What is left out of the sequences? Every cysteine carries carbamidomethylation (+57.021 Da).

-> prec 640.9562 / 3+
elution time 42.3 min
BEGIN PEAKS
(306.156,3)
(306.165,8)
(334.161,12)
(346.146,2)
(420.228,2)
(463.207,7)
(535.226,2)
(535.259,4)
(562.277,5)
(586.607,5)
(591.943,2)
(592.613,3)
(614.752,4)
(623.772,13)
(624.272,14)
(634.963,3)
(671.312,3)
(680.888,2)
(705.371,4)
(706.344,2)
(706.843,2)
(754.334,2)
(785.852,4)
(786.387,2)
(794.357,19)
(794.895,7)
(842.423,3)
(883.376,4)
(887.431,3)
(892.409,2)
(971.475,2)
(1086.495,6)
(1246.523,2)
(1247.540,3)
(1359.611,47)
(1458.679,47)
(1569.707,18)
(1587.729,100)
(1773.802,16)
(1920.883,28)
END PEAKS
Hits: {"FWEVICDEHGIDSTGR": 0.99}
Monoisotopic mass: 1919.8472 Da
Mass error: -0.2 ppm
Cleavages seen: 11 of 15
Neutral mass: 1919.847 Da
Order not fixed by the main ion series: G10-I11, S13-R16
Ions assigned: 1587.73 is y14 | 1458.68 is y13 | 1359.61 is y12 | 1920.88 is prec | 794.36 is y14++ | 1569.71 is y14-H2O | 1773.80 is y15 | 624.27 is y11++ M+1 | 623.77 is y11++ | 334.16 is b2 | 463.21 is b3 | 1086.50 is y10 | 562.28 is b4 | 705.37 is y7 | 535.26 is y5 | 785.85 is y14-NH3++ | 614.75 is y11-H2O++ | 842.42 is y8 | 306.16 is a2 | 671.31 is y12-H2O++ | 634.96 is prec-H2O+++ | 591.94 is y15+++ | 971.48 is y9 | 420.23 is y4 | 535.23 is y10-NH3++ | 1246.52 is y11

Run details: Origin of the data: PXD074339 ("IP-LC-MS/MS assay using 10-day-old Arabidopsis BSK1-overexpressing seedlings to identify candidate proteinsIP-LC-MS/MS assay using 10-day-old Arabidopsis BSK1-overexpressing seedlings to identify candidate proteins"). The sample analysed here came from Arabidopsis thaliana. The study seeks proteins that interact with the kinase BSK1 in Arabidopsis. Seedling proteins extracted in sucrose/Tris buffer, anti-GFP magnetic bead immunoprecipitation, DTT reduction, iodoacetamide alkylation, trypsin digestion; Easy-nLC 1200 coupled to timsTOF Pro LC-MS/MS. Sample details: material: seedlings; time: 10 days; extract: anti-GFP immunoprecipitation. Digestion enzyme: trypsin. Peptides were fragmented with CID and the spectra were recorded on timsTOF Pro.